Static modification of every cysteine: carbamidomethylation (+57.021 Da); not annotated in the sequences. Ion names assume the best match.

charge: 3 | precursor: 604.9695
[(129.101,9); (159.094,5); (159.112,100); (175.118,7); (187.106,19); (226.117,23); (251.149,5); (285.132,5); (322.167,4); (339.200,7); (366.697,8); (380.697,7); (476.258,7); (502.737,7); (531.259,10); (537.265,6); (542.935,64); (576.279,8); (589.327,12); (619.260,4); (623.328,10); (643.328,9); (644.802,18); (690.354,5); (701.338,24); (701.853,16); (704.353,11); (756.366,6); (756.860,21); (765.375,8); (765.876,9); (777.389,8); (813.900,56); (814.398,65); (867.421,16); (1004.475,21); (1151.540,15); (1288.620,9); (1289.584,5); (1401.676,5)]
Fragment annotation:
  175.118 y1
  589.327 y5
  704.353 y6
  867.421 y7
  1004.475 y8
  502.737 y8++
  1151.540 y9
  576.279 y9++
  644.802 y10++
  1401.676 y11
  701.338 y11++
  765.375 y12++
  813.900 y13++
  542.935 y13+++
  187.106 b2
  756.366 y12-H2O++
  756.860 y12-NH3++
  159.112 a2
  226.117 PQ internal
  251.149 LH internal
  285.132 HF internal
  339.200 PQL internal
  476.258 PQLH internal
  623.328 PQLHF internal
  765.876 y12++ M+1
  814.398 y13++ M+1
Proposed peptides: {"SVPQLHFHYDESVVR": 0.99}
Molecular formula: C82H121N23O24
Theoretical neutral mass: 1811.8955 Da
Error: -4.9 ppm
Intensity explained: 84%
Bonds covered: 10 of 14
Measured neutral mass: 1811.887 Da

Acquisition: Proteins were digested with trypsin. Spectra were acquired by HCD fragmentation; the instrument was Orbitrap Exploris 480.